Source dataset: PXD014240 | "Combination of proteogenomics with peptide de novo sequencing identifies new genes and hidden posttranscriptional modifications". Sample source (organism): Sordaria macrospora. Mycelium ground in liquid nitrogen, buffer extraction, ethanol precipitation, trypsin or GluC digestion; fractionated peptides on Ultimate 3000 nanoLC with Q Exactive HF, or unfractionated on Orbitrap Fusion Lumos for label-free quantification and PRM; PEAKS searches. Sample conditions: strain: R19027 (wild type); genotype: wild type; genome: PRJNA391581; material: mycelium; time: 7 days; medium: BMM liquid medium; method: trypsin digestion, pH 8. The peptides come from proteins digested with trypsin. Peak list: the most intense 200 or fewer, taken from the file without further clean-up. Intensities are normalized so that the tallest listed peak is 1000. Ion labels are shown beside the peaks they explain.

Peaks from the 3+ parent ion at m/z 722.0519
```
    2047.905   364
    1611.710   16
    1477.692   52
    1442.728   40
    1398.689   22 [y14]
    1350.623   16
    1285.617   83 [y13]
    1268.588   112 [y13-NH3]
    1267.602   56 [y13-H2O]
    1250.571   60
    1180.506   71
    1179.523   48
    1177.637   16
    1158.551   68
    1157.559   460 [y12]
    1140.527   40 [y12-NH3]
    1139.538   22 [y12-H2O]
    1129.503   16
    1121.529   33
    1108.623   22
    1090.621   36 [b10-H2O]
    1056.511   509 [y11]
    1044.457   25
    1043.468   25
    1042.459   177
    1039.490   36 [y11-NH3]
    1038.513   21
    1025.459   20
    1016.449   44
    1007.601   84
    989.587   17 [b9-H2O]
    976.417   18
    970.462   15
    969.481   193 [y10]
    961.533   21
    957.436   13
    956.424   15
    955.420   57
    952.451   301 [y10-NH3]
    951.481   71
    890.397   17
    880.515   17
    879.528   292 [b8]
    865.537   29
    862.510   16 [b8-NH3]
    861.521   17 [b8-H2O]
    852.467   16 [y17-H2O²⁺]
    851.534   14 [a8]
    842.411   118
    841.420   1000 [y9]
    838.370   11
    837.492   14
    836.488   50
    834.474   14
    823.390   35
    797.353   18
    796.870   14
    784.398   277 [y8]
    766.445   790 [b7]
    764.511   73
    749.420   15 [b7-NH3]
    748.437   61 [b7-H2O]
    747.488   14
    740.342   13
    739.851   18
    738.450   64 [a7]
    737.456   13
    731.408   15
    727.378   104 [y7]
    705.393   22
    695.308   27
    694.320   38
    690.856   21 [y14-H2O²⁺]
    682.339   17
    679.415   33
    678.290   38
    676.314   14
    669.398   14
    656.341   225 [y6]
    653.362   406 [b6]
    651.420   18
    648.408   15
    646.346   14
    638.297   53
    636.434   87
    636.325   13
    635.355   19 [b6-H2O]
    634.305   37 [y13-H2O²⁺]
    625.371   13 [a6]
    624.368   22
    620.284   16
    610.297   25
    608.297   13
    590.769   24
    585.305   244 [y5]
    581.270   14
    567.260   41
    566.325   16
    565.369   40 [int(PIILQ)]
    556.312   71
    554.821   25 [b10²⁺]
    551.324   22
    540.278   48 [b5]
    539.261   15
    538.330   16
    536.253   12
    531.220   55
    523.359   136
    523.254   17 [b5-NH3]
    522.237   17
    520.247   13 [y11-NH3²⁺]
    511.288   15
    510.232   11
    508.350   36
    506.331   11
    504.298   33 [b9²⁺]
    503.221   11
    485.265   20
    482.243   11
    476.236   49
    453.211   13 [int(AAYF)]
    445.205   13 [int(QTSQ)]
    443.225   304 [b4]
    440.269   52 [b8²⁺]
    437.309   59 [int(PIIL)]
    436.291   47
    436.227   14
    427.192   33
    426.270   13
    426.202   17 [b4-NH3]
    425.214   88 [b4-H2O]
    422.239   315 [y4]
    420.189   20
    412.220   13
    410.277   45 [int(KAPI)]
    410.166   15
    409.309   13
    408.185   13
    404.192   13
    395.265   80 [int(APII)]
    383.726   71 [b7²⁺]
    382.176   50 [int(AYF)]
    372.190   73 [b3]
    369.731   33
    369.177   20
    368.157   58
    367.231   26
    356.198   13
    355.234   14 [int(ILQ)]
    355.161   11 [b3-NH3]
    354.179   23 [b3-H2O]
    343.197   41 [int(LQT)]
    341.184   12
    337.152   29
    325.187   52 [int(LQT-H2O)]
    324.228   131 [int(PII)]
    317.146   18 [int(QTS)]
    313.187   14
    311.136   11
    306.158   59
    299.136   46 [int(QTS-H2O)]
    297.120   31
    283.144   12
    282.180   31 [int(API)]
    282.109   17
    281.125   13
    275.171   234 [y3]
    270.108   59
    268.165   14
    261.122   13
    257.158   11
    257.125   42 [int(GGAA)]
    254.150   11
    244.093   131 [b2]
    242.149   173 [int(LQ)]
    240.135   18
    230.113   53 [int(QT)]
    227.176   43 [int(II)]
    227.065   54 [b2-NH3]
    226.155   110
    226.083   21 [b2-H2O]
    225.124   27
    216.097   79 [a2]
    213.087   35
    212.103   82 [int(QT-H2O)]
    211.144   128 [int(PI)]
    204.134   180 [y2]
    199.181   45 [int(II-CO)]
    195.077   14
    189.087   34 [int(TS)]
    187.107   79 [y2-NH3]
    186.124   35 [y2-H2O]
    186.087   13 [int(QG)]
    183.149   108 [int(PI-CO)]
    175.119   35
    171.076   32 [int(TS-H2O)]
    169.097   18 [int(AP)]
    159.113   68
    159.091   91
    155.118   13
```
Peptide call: DQKAPIILQTSQGGAAYFAGK
Posterior probability: 99%
Modified residues: none; Molecular formula: C97H154N26O30; Monoisotopic mass: 2163.1324 Da; Mass error: +0.7 ppm; Matched intensity: 69%; Cleavages seen: 18 of 20; Organism: Sordaria macrospora; Precursor neutral mass: 2163.134 Da; Order not shown by the fragments: D1-Q2, G20-K21